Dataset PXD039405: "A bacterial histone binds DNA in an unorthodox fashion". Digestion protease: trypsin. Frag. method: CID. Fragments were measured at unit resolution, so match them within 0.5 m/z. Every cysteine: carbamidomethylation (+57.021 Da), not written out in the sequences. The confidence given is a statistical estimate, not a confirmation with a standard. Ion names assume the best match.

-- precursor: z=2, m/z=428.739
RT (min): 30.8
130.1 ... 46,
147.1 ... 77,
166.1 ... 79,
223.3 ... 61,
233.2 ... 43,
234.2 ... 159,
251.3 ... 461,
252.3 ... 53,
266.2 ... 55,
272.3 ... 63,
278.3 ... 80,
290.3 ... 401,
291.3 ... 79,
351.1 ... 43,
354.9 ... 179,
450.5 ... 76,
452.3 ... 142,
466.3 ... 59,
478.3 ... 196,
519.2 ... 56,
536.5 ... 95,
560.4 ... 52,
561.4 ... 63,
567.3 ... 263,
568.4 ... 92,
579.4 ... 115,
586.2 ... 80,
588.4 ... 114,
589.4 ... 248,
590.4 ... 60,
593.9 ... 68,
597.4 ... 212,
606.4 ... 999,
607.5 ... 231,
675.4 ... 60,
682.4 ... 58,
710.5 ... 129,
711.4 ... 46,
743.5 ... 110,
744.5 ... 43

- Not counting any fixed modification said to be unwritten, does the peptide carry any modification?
  Nope.

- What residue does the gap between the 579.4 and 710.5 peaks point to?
  A difference of 131.1 is observed; it matches methionine (M), residue mass 131.0.

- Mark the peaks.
  y1+ = 147.1, y2+ = 278.3, y4+ = 478.3, y5+ = 606.4, y6+ = 743.5, b2+ = 251.3, b4+ = 466.3, b5+ = 579.4, b5++ = 290.3, b6+ = 710.5, y1-NH3+ = 130.1, y5-H2O+ = 588.4, y5-NH3+ = 589.4, b2-H2O+ = 233.2, b5-H2O+ = 561.4, a2+ = 223.3, a6+ = 682.4, y5-NH3+ isotope = 590.4, y5+ isotope = 607.5, b6+ isotope = 711.4, y6+ isotope = 744.5

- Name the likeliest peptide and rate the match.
  #1 IHQSLMK	confident